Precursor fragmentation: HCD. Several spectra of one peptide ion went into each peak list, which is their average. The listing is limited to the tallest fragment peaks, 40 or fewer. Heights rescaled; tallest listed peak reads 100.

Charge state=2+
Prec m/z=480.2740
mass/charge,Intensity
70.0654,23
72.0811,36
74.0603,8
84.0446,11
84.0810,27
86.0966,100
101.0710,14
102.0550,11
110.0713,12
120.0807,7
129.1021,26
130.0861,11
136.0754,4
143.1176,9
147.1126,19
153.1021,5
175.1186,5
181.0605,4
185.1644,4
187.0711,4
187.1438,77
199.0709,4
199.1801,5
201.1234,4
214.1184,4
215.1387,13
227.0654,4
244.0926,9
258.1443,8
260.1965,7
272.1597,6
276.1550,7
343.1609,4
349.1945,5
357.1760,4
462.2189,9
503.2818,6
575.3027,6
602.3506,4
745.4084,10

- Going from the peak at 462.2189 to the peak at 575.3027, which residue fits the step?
  A difference of 113.0838 is observed; it matches leucine or isoleucine (L/I), residue mass 113.0841.

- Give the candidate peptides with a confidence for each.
  TLGLIGEEK
ID confidence: confident, 99%

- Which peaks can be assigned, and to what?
  74.0603 (a1+) | 84.0446 (E-H2O immonium) | 84.0810 (K-NH3 immonium) | 86.0966 (L/I immonium) | 102.0550 (E immonium) | 129.1021 (y1-H2O+) | 130.0861 (y1-NH3+) | 147.1126 (y1+) | 187.0711 (internal GE) | 187.1438 (a2+) | 215.1387 (b2+) | 258.1443 (y2-H2O+) | 272.1597 (b3+) | 276.1550 (y2+) | 462.2189 (y4+) | 575.3027 (y5+) | 745.4084 (y7+)

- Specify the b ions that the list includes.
  b2 and b3.

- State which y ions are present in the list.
  y1, y2, y4, y5 and y7.

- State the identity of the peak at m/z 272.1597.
  The peak at m/z 272.1597 is the ion b3+, which here means the first 3 residues (TLG), charge 1+.

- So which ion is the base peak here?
  Identity of m/z 86.0966: L/I immonium - the immonium ion of leucine or isoleucine.